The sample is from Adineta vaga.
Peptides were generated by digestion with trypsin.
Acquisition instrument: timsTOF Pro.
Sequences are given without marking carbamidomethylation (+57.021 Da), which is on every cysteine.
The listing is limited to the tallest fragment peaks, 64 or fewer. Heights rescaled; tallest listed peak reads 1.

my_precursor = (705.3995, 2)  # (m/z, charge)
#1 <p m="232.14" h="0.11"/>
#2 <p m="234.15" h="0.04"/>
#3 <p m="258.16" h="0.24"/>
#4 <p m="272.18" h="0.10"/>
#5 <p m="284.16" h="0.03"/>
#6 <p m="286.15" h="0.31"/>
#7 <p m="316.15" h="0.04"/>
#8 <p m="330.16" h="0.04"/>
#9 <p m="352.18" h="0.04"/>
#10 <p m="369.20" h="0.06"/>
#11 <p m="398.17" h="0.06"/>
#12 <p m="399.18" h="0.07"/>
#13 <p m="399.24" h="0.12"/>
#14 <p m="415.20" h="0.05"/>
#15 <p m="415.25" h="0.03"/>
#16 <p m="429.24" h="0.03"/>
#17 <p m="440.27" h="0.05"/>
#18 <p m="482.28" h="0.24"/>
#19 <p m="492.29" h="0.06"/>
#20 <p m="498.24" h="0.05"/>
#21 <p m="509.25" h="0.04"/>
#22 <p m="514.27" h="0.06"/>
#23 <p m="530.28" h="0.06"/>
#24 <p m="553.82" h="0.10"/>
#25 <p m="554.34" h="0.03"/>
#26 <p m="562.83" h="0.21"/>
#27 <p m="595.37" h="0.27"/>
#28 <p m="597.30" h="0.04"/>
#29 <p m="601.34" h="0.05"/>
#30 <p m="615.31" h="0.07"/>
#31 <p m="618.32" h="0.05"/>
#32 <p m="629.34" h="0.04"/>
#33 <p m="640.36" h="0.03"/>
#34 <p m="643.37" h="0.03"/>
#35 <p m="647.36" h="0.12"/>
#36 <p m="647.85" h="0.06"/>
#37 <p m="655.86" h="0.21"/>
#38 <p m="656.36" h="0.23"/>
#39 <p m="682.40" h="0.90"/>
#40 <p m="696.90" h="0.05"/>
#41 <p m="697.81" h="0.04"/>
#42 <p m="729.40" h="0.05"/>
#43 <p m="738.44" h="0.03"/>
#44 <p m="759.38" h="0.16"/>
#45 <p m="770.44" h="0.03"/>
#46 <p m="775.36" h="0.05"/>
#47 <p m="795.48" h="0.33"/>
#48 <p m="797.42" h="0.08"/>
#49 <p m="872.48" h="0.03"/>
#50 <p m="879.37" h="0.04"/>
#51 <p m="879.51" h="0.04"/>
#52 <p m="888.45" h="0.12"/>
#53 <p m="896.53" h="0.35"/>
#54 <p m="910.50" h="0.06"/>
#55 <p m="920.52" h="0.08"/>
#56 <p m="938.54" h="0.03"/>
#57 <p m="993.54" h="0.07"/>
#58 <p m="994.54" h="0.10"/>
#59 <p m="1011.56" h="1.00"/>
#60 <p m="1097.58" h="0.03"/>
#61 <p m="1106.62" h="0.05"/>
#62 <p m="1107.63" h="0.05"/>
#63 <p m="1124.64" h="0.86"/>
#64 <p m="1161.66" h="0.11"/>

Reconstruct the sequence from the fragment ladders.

Charge 2+ and m/z 705.3995 put the neutral mass of the precursor at 1408.784 Da.

y series, C-terminal end first, starting from the mass of water plus a proton (19.018):
y2 232.14: +213.12 = a gap that fits G + R, or N + V (order open)
y3 369.20: +137.06 = H
y4 482.28: +113.08 = L/I
y5 595.37: +113.09 = L/I
y6 682.40: +87.03 = S
y7 795.48: +113.08 = L/I
y8 896.53: +101.05 = T
y9 1011.56: +115.03 = D
y10 1124.64: +113.08 = L/I
Delta (MH+ - last y): 285.15 = a gap that fits E + R, or V + W (order open)

Reading the b ions from the N-terminus, with a proton (1.007) as the start:
b2 286.15: +285.14 = a gap that fits E + R, or V + W (order open)
b3 399.24: +113.09 = L/I
b4 514.27: +115.03 = D
b5 615.31: +101.04 = T

That gives {285.14}LDTLSLLH{213.12}; these steps do not settle the rest. L = Leu or Ile.

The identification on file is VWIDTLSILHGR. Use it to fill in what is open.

The gap of 285.14 is VW, calculated 285.148.
The gap of 213.12 is GR, calculated 213.123.
The peptide's calculated mass is 1408.783 Da.

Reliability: almost certain
Peak labels: 232.14 (y2) | 258.16 (a2) | 286.15 (b2) | 352.18 (y3-17) | 369.20 (y3) | 399.24 (b3) | 415.20 (internal WID) | 415.25 (internal TLSI) | 482.28 (y4) | 514.27 (b4) | 553.82 (y10-18^2) | 562.83 (y10^2) | 595.37 (y5) | 597.30 (b5-18) | 615.31 (b5) | 647.36 (y11-17^2) | 655.86 (y11^2) | 656.36 (y11^2 iso1) | 682.40 (y6) | 795.48 (y7) | 797.42 (b7-18) | 879.51 (y8-17) | 896.53 (y8) | 910.50 (b8-18) | 993.54 (y9-18) | 994.54 (y9-17) | 1011.56 (y9) | 1106.62 (y10-18) | 1107.63 (y10-17) | 1124.64 (y10)